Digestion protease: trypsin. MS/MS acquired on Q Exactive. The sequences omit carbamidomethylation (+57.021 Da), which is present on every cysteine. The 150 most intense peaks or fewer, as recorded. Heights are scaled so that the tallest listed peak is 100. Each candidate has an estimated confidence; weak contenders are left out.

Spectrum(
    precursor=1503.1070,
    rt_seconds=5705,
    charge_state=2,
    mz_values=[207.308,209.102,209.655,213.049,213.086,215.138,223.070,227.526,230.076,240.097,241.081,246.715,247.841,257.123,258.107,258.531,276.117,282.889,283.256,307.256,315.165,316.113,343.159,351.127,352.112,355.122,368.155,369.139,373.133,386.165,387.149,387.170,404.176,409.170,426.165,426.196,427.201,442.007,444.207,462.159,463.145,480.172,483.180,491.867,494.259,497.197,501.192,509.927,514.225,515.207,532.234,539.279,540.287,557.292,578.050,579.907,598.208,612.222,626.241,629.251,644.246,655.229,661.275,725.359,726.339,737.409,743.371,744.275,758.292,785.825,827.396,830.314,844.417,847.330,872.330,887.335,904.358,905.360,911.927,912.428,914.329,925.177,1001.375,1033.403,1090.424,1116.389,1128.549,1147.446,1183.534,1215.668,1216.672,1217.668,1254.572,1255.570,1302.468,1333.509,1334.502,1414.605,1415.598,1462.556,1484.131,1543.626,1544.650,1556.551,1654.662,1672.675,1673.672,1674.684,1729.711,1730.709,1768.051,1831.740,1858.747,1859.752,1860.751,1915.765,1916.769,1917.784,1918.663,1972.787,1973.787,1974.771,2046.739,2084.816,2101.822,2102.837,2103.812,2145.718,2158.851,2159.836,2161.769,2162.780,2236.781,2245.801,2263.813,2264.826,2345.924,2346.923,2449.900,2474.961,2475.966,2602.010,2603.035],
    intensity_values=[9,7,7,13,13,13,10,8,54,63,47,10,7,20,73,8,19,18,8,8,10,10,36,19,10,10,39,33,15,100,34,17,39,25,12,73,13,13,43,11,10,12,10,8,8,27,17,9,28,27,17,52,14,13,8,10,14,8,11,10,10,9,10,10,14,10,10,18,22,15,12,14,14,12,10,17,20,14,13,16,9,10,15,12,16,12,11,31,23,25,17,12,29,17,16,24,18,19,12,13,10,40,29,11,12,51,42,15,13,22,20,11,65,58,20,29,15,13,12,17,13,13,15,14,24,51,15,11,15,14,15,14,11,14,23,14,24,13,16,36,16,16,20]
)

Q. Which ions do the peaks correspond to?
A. y2 +EQ at 276.117, y3 +Q at 404.176, y4 +Q at 532.234, y5 +E at 661.275, y7 +GE at 847.330, y8 +G at 904.358, y9 +E at 1033.403, y10 +G at 1090.424, y11 +G at 1147.446, y13 +GE at 1333.509, y14 +E at 1462.556, y20 at 2161.769, b2 +DN at 230.076, b3 +L at 343.159, b4 +T at 444.207, b5 +L at 557.292, b6 +W at 743.371, b7 +T at 844.417, b10 +SDH at 1183.534, b11 +A at 1254.572, b12 +C at 1414.605, b13 +E at 1543.626, b14 +E at 1672.675, b15 +G at 1729.711, b16 +E at 1858.747, b17 +G at 1915.765, b18 +G at 1972.787, b19 +E at 2101.822, b20 +G at 2158.851, b24 at 2602.010, y2-H2O at 258.107, y3-H2O at 386.165, y3-NH3 at 387.149, y4-H2O at 514.225, y4-NH3 at 515.207, y5-NH3 at 644.246, y7-NH3 at 830.314, y8-NH3 at 887.335, y21-NH3 at 2245.801, b2-NH3 at 213.049, b4-H2O at 426.196, b5-H2O at 539.279, b6-H2O at 725.359, b6-NH3 at 726.339, b7-NH3 at 827.396, b14-H2O at 1654.662, b19-NH3 at 2084.816, a3 at 315.165, internal-HA at 209.102, internal-LT at 215.138, internal-QQ at 257.123, internal-EEG at 316.113, internal-EGEG at 373.133, y3-H2O M+1 at 387.170, b4-H2O M+1 at 427.201, b5-H2O M+1 at 540.287, y8 M+1 at 905.360, b11 M+1 at 1255.570, y13 M+1 at 1334.502, b12 M+1 at 1415.598, b14 M+1 at 1673.672, b14 M+2 at 1674.684, b15 M+1 at 1730.709, b16 M+1 at 1859.752, b16 M+2 at 1860.751, b17 M+1 at 1916.769, b17 M+2 at 1917.784, b18 M+1 at 1973.787, b19 M+1 at 2102.837, y20 M+1 at 2162.780, b24 M+1 at 2603.035

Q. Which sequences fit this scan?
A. DNLTLWTSDHACEEGEGGEGGEEQQEQ
Estimated confidence: 99%
Runners-up: none

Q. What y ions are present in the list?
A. y2, y3, y4, y5, y7, y8, y9, y10, y11, y13, y14 and y20.